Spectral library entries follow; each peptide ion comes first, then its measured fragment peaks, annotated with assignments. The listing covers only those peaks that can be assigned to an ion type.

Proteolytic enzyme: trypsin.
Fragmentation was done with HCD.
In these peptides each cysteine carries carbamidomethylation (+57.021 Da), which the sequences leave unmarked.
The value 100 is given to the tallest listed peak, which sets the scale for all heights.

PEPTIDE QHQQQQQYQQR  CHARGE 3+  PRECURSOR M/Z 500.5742
[136.076, 63] = Imm-Y
[175.119, 68] = y1
[249.098, 67] = b2-NH3
[261.626, 74] = b4 2+
[431.239, 54] = y3
[522.244, 57] = b4
[594.301, 100] = y4
[722.362, 72] = y5
Posterior probability: 0.99

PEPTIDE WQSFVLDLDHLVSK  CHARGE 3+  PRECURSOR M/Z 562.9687
[120.081, 59] = Imm-F
[129.103, 21] = y1-H2O
[130.087, 15] = y1-NH3
[147.113, 23] = y1
[159.092, 100] = Imm-W
[215.140, 3] = y4-NH3 2+
[234.145, 23] = y2
[292.184, 6] = y5 2+
[298.118, 27] = b2-NH3
[315.145, 11] = b2
[334.177, 10] = SFV internal
[363.168, 8] = QSF internal
[366.179, 11] = LDH internal
[406.236, 4] = y7 2+
[446.296, 5] = y4
[481.205, 11] = DLDH internal
[520.292, 13] = y9 2+
[583.360, 17] = y5
[698.384, 11] = y6
[742.404, 8] = y13-NH3 2+
[811.462, 9] = y7
[926.488, 30] = y8
[1039.585, 30] = y9
[1138.631, 7] = y10
Posterior probability: 0.99

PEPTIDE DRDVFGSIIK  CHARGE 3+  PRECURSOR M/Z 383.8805
[84.081, 9] = Imm-K-NH3
[86.097, 40] = Imm-L/I
[88.040, 4] = a1
[120.081, 100] = Imm-F
[129.102, 11] = y1-H2O
[130.087, 6] = y1-NH3
[147.113, 18] = y1
[173.129, 3] = SI-CO internal
[187.144, 4] = y3 2+
[194.085, 1] = b3 2+
[201.123, 2] = SI internal
[240.134, 11] = GSI-H2O internal
[242.187, 2] = y2-H2O
[255.109, 5] = b2-NH3
[258.145, 6] = GSI internal
[260.197, 13] = y2
[272.136, 5] = b2
[274.119, 2] = FGS-H2O internal
[292.130, 2] = FGS internal
[370.137, 2] = b3-NH3
[373.281, 2] = y3
[387.162, 37] = b3
[458.236, 13] = a4
[460.314, 2] = y4
[486.231, 29] = b4
[499.324, 2] = y5-H2O
[517.334, 16] = y5
[605.306, 2] = a5
[633.297, 2] = b5
[664.402, 2] = y6
[690.322, 1] = b6
Posterior probability: 0.99